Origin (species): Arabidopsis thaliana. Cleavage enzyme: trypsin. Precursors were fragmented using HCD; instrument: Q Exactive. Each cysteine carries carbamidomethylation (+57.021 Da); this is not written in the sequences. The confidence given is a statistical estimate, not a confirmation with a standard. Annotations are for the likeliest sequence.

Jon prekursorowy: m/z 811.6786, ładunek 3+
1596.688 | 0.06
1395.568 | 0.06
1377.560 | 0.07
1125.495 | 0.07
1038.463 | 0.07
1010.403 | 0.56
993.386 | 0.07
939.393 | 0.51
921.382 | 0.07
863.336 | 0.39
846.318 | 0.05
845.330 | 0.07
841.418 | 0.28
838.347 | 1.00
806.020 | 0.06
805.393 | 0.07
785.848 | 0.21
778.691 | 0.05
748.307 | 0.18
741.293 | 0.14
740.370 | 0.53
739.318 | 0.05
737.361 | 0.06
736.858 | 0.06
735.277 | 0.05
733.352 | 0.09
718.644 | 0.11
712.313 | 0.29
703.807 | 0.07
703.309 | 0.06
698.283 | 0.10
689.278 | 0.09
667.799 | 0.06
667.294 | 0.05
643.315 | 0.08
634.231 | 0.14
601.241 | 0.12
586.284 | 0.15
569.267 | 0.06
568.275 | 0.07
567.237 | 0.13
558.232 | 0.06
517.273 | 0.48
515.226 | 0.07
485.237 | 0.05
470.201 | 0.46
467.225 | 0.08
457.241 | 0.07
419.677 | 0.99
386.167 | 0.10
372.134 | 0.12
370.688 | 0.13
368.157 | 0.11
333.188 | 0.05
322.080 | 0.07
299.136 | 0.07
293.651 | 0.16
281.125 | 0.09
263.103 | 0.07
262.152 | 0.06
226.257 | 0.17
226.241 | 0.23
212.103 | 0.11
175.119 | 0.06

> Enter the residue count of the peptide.
Number of residues: 22.

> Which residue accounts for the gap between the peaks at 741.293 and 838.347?
The interval measures 97.054 and matches proline (P), residue mass 97.053.

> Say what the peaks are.
y1 175.119; y2 262.152; y3 333.188; y5 517.273; y7 741.293; y8 838.347; y8^2+ 419.677; y9 939.393; y9^2+ 470.201; y10 1038.463; y11 1125.495; y14^2+ 712.313; y15^2+ 785.848; b2 263.103; b5 634.231; b6 735.277; b7 863.336; b8 1010.403; b12 1395.568; y6-H3PO4^2+ 293.651; y7-H3PO4 643.315; y8-H3PO4 740.370; y8-H3PO4^2+ 370.688; y9-H3PO4 841.418; y9-H2O 921.382; y14-H2O^2+ 703.309; y14-NH3^2+ 703.807; y15-H3PO4^2+ 736.858; b7-H2O 845.330; b8-NH3 993.386; b12-H2O 1377.560; PN internal 212.103; PSN-H2O internal 281.125; PSN internal 299.136; PGS(ph) internal 322.080; PNC internal 372.134; PSNS internal 386.167; PSNSV internal 485.237; PSNSVT internal 586.284; PNCTQ internal 601.241; PNCTQF internal 748.307; y15-H3PO4^2+ M+1 737.361

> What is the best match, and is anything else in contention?
* FDPNCTQFPSNSVTPGS(ph)PSASR [0.99]

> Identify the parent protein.
Enhancer of polycomb-like protein (F4D11.180, O65537), residues 275 to 296 (not unique: other genes encoding it, 5).

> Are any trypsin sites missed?
No missed sites.

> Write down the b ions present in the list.
b2, b5, b6, b7, b8 and b12.

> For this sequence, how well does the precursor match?
Expected m/z 811.6774; deviation +1.5 ppm.